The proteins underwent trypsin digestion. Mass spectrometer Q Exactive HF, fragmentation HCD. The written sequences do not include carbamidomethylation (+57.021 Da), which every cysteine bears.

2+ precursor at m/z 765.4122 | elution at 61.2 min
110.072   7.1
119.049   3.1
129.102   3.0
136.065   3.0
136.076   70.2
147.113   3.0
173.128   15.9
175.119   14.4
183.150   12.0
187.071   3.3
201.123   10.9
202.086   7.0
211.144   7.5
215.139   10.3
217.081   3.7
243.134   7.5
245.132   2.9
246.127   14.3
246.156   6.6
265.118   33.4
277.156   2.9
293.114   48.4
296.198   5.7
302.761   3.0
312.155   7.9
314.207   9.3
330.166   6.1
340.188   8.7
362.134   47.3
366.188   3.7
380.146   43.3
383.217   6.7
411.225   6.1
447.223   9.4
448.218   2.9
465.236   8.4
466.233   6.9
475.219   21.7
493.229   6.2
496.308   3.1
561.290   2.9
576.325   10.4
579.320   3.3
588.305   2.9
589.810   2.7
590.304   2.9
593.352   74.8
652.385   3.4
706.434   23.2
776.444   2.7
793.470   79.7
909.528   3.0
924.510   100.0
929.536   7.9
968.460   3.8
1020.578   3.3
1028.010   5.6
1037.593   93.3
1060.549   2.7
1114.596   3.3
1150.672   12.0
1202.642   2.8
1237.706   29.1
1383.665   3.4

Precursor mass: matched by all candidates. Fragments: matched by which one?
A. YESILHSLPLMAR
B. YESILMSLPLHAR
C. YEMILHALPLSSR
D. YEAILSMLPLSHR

YESILMSLPLHAR, candidate B. Matches among the b and y ions: 9 for A, 13 for B, 3 for C and 3 for D.

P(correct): 99%
Assigned peaks:
  175.119 y1
  246.156 y2
  383.217 y3
  593.352 y5
  706.434 y6
  793.470 y7
  924.510 y8
  1037.593 y9
  1150.672 y10
  1237.706 y11
  293.114 b2
  380.146 b3
  493.229 b4
  366.188 y3-NH3
  576.325 y5-NH3
  776.444 y7-NH3
  1020.578 y9-NH3
  362.134 b3-H2O
  475.219 b4-H2O
  588.305 b5-H2O
  265.118 a2
  465.236 a4
  173.128 internal-SI-CO
  183.150 internal-LP-CO
  201.123 internal-SI
  211.144 internal-LP
  217.081 internal-ES
  245.132 internal-LM
  296.198 internal-SIL-H2O
  312.155 internal-ESI-H2O
  314.207 internal-SIL
  330.166 internal-ESI
  110.072 imm. H
  136.076 imm. Y